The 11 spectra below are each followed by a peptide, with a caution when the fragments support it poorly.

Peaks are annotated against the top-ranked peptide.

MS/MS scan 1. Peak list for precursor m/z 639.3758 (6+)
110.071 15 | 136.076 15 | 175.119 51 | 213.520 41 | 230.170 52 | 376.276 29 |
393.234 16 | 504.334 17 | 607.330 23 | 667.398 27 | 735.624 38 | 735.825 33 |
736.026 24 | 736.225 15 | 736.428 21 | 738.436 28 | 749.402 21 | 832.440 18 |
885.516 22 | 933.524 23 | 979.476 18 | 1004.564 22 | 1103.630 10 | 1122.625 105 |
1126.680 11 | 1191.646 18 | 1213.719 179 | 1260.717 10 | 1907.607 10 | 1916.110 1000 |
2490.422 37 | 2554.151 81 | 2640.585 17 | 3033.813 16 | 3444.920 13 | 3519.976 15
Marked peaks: none
Peptide: unknown

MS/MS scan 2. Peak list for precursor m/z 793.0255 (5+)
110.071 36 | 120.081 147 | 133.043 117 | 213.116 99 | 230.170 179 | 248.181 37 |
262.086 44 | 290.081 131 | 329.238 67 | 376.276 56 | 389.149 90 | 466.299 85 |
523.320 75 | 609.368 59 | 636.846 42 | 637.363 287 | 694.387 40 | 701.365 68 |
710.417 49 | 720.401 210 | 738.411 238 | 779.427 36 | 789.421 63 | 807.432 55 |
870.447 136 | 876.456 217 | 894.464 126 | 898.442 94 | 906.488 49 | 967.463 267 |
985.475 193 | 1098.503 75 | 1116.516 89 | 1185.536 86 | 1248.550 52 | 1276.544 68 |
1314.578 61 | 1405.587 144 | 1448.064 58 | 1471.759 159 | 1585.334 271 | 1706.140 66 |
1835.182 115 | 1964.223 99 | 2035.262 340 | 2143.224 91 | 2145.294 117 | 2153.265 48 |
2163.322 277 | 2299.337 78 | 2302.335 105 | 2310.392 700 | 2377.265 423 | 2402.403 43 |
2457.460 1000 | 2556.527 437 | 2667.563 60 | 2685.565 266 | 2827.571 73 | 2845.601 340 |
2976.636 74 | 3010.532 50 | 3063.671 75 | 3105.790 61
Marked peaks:
2457.460 → y12+
2310.392 → y11+
2556.527 → y13+
2845.601 → y15+
2035.262 → y9+
637.363 → b4+
2163.322 → y10+
967.463 → b7-H2O+
2685.565 → y14+
738.411 → b5+
720.401 → b5-H2O+
985.475 → b7+
230.170 → intact tag
120.081 → imm(F)
1405.587 → b10+
870.447 → a6+
290.081 → int(C[Carbamidomethyl]E)
2145.294 → y10-H2O+
133.043 → imm(C(cam))
1835.182 → y7+
1964.223 → y8+
898.442 → b6+
389.149 → int(C[Carbamidomethyl]EV)
1116.516 → b8+
466.299 → b2+
1098.503 → b8-H2O+
3063.671 → y17+
523.320 → b3+
2976.636 → y16+
2827.571 → y15-H2O+
1276.544 → b9+
329.238 → b1+
1706.140 → y6+
789.421 → precursor-H2O^5
2667.563 → y14-H2O+
609.368 → a4+
1448.064 → y4+
376.276 → y1+
1248.550 → a9+
710.417 → a5+
262.086 → int(TC[Carbamidomethyl])
110.071 → imm(H)
Peptide: [TMT6plex]-VHGNTC[Carbamidomethyl]SMC[Carbamidomethyl]EVFFQAEEEEK[TMT6plex]K[TMT6plex]K[TMT6plex]K[TMT6plex]
Estimated probability: 99%
Calculated monoisotopic mass: 3960.0922 Da; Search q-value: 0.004; Protein: Serine protease inhibitor Kazal-type 5 (SPINK5, Q9NQ38); Protein positions: 395-417

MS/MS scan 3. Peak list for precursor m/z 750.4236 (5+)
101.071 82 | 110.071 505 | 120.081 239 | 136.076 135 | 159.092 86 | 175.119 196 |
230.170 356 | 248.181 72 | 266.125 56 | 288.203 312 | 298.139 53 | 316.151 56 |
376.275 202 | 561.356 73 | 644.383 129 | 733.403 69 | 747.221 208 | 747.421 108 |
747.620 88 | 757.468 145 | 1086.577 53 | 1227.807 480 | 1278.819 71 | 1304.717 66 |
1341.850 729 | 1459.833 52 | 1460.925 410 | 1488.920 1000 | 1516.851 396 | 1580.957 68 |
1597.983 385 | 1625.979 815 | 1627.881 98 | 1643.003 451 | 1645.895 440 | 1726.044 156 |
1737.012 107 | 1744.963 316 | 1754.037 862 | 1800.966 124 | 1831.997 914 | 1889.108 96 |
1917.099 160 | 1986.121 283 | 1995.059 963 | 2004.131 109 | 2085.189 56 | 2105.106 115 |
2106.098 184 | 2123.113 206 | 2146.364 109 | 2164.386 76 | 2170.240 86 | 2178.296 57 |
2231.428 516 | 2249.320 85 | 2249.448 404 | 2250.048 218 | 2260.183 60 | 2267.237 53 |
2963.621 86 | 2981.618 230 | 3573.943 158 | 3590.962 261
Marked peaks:
1488.920 → b9+
1995.059 → y16+
1831.997 → y15+
1754.037 → b11+
1625.979 → b10+
1341.850 → b8+
110.071 → imm(H)
1227.807 → b7+
1645.895 → y13+
1460.925 → a9+
1516.851 → y12+
1597.983 → a10+
230.170 → intact tag
1744.963 → y14+
288.203 → y2+
1986.121 → b13-H2O+
120.081 → imm(F)
2123.113 → y17+
175.119 → y1+
2106.098 → y17-NH3+
1917.099 → b12+
1726.044 → a11+
757.468 → b5+
136.076 → imm(Y)
644.383 → b4+
2105.106 → y17-H2O+
2004.131 → b13+
1737.012 → b11-NH3+
1627.881 → y13-H2O+
1889.108 → a12+
101.071 → imm(Q)
2260.183 → y18+
2085.189 → b14-H2O+
316.151 → int(SVE)
266.125 → int(HQ)
298.139 → int(SVE-H2O)
1459.833 → y11+
Peptide: [TMT6plex]-AIETLIK[TMT6plex]NFHQYSVEGGK[TMT6plex]ETLTPSELR
Estimated probability: 99%
Calculated monoisotopic mass: 3747.0816 Da; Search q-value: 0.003; Protein: Protein S100-A14 (S100A14, Q9HCY8); Protein positions: 21-47

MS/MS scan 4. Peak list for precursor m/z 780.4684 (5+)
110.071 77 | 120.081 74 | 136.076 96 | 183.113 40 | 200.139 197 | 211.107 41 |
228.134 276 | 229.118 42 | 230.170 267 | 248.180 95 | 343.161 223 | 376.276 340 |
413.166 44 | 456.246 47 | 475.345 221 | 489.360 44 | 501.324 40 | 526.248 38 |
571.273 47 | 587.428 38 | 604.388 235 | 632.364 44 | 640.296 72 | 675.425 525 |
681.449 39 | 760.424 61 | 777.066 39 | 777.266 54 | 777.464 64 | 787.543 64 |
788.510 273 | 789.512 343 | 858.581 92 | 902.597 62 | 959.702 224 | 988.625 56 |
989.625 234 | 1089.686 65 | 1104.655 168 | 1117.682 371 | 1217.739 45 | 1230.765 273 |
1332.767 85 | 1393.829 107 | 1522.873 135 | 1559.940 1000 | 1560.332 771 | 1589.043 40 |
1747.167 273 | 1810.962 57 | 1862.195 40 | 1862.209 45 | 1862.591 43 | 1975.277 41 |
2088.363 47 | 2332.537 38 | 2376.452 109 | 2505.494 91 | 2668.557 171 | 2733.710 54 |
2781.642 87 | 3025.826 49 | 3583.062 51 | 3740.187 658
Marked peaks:
1117.682 → b6+
376.276 → y1+
1747.167 → y9+
1230.765 → b7+
230.170 → intact tag
989.625 → b5+
959.702 → y4+
2668.557 → y16+
1522.873 → b9+
2376.452 → y14+
1393.829 → b8+
136.076 → imm(Y)
858.581 → b4+
2505.494 → y15+
2781.642 → y17+
1089.686 → a6+
777.464 → precursor-NH3^5 13C2
787.543 → b3+
1810.962 → b11+
777.266 → precursor-NH3^5 13C
2088.363 → y12+
489.360 → y2+
1975.277 → y11+
1862.195 → y10+
777.066 → precursor-NH3^5
587.428 → b1+
Peptide: [TMT6plex]-K[TMT6plex]VTAMQLYEC[Carbamidomethyl]QLIDK[TMT6plex]TTLDK[TMT6plex]LLK[TMT6plex]
Estimated probability: 99%
Calculated monoisotopic mass: 3897.3061 Da; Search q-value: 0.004; Protein: Desmoplakin (DSP, P15924); Protein positions: 1974-1996

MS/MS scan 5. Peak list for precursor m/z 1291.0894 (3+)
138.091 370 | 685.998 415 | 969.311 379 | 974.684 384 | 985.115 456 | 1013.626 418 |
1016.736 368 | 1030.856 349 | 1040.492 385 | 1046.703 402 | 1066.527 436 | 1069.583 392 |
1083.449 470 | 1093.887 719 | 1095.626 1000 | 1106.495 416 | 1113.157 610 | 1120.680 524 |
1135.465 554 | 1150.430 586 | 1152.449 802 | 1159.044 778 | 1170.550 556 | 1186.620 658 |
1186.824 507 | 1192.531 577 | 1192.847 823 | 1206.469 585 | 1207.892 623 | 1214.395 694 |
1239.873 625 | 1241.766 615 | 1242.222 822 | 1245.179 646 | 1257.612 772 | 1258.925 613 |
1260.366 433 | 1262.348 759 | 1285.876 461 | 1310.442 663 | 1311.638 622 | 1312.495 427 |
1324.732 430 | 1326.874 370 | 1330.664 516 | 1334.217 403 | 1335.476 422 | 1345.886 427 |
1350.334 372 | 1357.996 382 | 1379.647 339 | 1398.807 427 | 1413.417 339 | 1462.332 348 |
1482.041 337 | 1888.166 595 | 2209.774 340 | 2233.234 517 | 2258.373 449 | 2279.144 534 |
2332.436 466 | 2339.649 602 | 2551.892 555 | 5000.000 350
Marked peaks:
1888.166 → y12+
1398.807 → b8+
974.684 → y5+
Peptide: [TMT6plex]-ALQQK[TMT6plex]NQEIEELTK[Acetyl]IC[Carbamidomethyl]DELIAK[TMT6plex]LGK[TMT6plex]
Estimated probability: 55%
Could also be: [TMT6plex]-LGPLLEQEIPQSVPGVQTLLGAGRQSLLRTNK[TMT6plex] (5%)

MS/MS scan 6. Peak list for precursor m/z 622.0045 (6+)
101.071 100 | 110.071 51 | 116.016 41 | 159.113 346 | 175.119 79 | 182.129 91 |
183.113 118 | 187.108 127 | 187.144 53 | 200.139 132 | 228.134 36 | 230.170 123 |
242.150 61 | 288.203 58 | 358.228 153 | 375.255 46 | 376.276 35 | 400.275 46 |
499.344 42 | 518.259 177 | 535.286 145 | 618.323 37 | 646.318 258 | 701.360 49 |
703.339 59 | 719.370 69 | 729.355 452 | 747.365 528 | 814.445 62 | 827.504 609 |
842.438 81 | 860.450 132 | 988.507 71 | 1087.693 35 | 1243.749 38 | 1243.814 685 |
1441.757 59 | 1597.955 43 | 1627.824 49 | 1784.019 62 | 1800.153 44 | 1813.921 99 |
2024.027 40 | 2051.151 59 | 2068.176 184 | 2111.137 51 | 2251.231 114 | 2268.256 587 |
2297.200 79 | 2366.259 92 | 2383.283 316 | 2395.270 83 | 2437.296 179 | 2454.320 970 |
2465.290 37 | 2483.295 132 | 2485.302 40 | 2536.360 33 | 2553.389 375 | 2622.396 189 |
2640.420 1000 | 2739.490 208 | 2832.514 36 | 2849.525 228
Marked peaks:
2640.420 → y20+
2454.320 → y18+
827.504 → y5+
2268.256 → y16+
747.365 → b4+
729.355 → b4-H2O+
2553.389 → y19+
159.113 → int(VS-CO)
2383.283 → y17+
646.318 → b3+
2849.525 → y22-H2O+
2739.490 → y21+
2622.396 → y20-H2O+
2068.176 → y14+
2437.296 → y18-NH3+
518.259 → b2+
358.228 → b1+
200.139 → int(QV-CO)
860.450 → b5+
187.108 → int(VS)
230.170 → intact tag
2251.231 → y16-NH3+
101.071 → imm(Q)
2366.259 → y17-NH3+
842.438 → b5-H2O+
175.119 → y1+
988.507 → b6+
719.370 → a4+
1784.019 → y12+
242.150 → int(LQ)
2051.151 → y14-NH3+
110.071 → imm(H)
1597.955 → y10+
618.323 → a3+
228.134 → int(QV)
2536.360 → y19-NH3+
Peptide: [TMT6plex]-QC[Carbamidomethyl]QTLQVSVADAEQRGENALK[TMT6plex]DAHSK[TMT6plex]R
Estimated probability: 99%
Calculated monoisotopic mass: 3725.9840 Da; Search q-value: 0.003; Protein: Keratin, type II cytoskeletal 4 (KRT4, P19013); Protein positions: 375-401

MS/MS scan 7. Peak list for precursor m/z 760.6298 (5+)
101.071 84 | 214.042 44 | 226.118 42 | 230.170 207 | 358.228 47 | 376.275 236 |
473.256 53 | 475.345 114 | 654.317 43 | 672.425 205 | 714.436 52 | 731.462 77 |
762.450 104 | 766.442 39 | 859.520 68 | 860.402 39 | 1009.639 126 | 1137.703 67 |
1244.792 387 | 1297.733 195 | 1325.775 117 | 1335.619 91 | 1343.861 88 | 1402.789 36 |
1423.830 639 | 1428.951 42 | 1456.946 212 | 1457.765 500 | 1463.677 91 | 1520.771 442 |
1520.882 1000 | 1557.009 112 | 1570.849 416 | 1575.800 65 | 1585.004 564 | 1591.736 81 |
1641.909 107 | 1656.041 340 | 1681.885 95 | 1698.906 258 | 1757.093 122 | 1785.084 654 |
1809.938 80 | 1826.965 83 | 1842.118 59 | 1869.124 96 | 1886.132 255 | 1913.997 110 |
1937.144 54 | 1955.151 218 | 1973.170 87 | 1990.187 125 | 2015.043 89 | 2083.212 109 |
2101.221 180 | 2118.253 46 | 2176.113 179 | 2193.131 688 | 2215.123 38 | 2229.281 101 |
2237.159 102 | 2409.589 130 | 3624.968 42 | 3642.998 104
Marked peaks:
1785.084 → b10+
1585.004 → b8+
1457.765 → y7+
1570.849 → y8+
1244.792 → b5+
1656.041 → b9+
1698.906 → y9+
1886.132 → b11+
376.275 → y1+
1955.151 → b12-H2O+
1456.946 → b7+
230.170 → intact tag
1297.733 → y6+
2101.221 → b13+
1009.639 → y4+
1757.093 → a10+
1557.009 → a8+
1913.997 → y11+
2083.212 → b13-H2O+
2229.281 → b14+
1681.885 → y9-NH3+
2015.043 → y12+
1343.861 → b6+
1973.170 → b12+
101.071 → imm(Q)
1826.965 → y10+
1809.938 → y10-NH3+
1137.703 → y5+
1428.951 → a7+
2215.123 → y14+
Peptide: [TMT6plex]-AK[TMT6plex]NK[TMT6plex]DVLQAETSQQLC[Carbamidomethyl]C[Carbamidomethyl]QK[TMT6plex]FEK[TMT6plex]
Estimated probability: 98%
Calculated monoisotopic mass: 3798.1146 Da; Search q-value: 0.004; Protein: Sorting nexin-6 (SNX6, Q9UNH7); Protein positions: 332-353

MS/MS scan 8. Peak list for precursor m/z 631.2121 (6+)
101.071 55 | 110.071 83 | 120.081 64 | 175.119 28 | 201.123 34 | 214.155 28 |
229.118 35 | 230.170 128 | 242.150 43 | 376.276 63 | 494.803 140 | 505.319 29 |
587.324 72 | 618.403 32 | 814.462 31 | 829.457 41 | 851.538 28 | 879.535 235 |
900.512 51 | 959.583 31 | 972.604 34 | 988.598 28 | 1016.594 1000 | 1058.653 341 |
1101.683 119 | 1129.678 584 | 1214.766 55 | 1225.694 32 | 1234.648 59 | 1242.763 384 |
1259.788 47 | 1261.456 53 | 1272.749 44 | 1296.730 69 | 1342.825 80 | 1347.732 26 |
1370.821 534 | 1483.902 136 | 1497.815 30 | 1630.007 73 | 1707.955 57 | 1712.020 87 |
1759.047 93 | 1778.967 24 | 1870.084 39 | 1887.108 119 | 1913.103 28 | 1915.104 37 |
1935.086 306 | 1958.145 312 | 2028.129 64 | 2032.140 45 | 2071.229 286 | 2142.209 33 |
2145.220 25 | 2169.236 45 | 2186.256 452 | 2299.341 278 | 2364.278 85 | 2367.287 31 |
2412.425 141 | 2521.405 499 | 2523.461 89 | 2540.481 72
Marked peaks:
1016.594 → b4+
1129.678 → b5+
1370.821 → b7+
2186.256 → y15+
1242.763 → b6+
1058.653 → y7+
1958.145 → y13+
2071.229 → y14+
2299.341 → y16+
879.535 → b3+
2412.425 → y17+
1483.902 → b8+
230.170 → intact tag
1101.683 → a5+
1887.108 → y12+
1759.047 → y11+
2523.461 → y18-NH3+
1712.020 → b10+
110.071 → imm(H)
1342.825 → a7+
1630.007 → y10+
2540.481 → y18+
376.276 → y1+
1214.766 → a6+
101.071 → imm(Q)
2169.236 → y15-NH3+
1272.749 → y9+
242.150 → int(LQ)
1870.084 → y12-NH3+
229.118 → int(LD)
201.123 → int(LD-CO)
618.403 → y3+
959.583 → y6+
505.319 → y2+
851.538 → a3+
988.598 → a4+
214.155 → int(LQ-CO)
Peptide: [TMT6plex]-K[TMT6plex]YEHLLQLLDLAQEK[TMT6plex]VDVANRLEK[TMT6plex]
Estimated probability: 99%
Calculated monoisotopic mass: 3781.2277 Da; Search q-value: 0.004; Protein: Periplakin (PPL, O60437); Protein positions: 596-619

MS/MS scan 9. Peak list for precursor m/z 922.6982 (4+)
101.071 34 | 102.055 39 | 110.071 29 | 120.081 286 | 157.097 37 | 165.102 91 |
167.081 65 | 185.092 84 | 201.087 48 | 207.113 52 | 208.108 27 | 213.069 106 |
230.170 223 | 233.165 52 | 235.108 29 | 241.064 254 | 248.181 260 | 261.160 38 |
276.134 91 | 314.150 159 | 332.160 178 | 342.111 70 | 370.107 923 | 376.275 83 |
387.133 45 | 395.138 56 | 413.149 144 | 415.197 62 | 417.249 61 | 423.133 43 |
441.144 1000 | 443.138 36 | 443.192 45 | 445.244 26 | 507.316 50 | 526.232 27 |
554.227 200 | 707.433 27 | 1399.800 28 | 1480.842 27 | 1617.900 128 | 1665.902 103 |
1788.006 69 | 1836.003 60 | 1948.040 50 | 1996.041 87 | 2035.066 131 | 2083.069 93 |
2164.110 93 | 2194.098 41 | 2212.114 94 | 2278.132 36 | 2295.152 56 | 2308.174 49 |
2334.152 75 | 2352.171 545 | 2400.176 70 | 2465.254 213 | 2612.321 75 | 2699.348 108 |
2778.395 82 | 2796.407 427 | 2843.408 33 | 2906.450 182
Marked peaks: none
Peptide: none found

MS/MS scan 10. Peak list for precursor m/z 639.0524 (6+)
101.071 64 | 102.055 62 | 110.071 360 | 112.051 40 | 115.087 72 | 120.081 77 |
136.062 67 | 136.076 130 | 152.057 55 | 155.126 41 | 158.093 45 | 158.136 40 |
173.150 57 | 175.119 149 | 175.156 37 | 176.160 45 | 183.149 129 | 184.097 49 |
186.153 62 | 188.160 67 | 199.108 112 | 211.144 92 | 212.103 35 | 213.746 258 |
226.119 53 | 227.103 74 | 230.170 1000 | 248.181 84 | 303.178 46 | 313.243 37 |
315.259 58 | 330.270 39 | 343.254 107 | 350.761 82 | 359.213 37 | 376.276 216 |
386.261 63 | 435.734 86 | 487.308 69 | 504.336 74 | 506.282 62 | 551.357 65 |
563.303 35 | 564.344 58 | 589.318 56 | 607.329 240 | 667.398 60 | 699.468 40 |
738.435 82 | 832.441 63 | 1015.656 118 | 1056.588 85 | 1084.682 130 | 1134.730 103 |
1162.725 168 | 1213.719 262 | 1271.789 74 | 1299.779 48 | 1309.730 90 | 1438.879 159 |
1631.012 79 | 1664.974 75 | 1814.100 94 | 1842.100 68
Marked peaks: none
Peptide: not identified

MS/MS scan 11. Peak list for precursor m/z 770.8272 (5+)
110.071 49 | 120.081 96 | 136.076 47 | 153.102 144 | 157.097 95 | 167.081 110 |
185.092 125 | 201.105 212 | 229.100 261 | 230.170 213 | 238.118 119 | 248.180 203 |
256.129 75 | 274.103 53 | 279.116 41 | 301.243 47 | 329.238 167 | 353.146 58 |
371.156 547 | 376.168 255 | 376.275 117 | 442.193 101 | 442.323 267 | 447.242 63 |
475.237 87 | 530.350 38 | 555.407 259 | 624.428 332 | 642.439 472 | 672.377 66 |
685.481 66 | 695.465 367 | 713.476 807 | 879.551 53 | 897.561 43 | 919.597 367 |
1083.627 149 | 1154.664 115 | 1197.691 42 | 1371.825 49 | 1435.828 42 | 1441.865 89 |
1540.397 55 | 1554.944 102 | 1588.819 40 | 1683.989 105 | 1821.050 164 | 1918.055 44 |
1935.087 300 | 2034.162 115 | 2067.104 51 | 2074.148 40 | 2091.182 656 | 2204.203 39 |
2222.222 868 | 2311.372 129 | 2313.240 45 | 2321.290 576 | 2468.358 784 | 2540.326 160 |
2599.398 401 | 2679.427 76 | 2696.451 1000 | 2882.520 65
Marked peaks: none
Peptide: no peptide assigned

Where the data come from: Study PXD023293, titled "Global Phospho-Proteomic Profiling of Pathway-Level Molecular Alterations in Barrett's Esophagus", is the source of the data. The sample was sourced from Homo sapiens. The digesting enzyme was trypsin. The instrument in this experiment was Q Exactive HF-X. Where isotope peaks gave a fragment's charge, it was converted to its singly charged m/z.